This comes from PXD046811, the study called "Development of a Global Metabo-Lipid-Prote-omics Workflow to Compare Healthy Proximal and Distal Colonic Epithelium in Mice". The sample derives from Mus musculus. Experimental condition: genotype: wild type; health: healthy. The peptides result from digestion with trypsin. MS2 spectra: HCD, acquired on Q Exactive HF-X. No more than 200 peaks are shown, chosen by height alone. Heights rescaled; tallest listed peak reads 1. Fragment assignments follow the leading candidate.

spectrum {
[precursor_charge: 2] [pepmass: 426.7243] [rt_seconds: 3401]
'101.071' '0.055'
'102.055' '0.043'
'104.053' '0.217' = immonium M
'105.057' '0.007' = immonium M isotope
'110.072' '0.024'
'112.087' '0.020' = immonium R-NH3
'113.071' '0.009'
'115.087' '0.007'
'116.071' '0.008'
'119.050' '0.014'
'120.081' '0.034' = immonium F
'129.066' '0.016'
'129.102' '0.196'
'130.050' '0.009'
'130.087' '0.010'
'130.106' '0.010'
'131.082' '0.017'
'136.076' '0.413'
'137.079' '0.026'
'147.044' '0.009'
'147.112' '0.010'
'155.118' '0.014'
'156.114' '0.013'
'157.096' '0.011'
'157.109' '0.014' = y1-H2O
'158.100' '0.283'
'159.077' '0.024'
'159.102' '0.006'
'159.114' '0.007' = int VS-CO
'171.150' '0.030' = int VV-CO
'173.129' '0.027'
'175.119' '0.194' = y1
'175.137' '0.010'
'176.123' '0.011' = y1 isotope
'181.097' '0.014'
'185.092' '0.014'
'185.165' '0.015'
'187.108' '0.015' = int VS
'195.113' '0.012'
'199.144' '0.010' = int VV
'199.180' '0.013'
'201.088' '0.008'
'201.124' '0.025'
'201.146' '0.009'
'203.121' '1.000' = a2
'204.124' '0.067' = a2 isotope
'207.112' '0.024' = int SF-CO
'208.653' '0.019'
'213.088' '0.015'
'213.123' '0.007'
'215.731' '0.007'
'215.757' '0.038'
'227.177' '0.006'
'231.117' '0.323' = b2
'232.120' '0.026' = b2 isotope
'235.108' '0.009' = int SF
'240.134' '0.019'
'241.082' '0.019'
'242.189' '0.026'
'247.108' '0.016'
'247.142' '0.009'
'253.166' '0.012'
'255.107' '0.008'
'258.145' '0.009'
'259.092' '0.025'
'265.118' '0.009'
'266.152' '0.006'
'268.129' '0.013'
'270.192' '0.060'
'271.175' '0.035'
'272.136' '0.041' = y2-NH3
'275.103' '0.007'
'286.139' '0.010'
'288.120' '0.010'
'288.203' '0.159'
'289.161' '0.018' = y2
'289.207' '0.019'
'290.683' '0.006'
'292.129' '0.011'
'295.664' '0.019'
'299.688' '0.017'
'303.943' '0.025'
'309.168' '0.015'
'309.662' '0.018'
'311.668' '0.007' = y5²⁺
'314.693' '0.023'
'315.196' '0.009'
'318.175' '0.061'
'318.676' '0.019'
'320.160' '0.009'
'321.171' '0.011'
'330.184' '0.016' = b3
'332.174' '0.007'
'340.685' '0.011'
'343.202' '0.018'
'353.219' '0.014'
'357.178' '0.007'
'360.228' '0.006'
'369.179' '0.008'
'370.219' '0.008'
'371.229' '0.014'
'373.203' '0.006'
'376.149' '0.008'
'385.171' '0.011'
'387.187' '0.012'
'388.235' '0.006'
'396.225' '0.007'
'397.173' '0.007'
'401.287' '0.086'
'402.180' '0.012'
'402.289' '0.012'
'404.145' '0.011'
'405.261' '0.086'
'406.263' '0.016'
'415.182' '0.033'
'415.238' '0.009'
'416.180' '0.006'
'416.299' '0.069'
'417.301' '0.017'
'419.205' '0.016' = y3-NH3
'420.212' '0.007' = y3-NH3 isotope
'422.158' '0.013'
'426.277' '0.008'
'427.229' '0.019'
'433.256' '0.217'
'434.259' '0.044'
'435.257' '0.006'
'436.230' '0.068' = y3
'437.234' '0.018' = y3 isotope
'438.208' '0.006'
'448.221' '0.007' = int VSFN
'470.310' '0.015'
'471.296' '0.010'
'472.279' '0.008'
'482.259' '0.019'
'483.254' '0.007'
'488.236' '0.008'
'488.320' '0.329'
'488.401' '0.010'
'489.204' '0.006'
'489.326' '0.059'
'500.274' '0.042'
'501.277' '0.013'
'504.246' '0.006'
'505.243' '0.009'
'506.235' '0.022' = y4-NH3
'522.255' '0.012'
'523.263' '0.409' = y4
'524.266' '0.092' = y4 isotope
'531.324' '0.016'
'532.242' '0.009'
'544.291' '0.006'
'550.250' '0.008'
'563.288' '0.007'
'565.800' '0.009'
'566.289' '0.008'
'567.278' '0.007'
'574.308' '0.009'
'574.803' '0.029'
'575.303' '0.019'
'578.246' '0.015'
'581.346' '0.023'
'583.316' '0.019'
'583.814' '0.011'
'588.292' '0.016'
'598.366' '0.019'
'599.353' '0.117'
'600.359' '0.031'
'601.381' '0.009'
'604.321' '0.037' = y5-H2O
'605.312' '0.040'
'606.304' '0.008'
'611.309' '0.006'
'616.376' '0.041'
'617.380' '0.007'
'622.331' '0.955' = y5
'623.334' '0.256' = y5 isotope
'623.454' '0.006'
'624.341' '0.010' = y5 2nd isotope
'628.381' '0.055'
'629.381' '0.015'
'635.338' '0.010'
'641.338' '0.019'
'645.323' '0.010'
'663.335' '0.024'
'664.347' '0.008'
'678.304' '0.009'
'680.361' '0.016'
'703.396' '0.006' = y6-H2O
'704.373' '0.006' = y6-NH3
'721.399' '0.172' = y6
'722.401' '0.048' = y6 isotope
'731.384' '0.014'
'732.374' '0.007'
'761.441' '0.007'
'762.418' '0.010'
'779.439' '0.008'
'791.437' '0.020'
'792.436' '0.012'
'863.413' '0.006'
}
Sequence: MVVSFNR
Estimated confidence: very strong
PTMs: none
Chemical formula: C37H61N11O10S
Calculated mass: 851.4324 Da
Precursor mass error: +2.0 ppm
Share of listed intensity explained: 50%
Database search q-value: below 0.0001
Probable second peptide in the scan: RLYPPSAEYPDLRK [z=4] - y1 147.112, b2 270.192, y3 416.299, b3 433.256, y4 531.324, y5 628.381, y6 791.437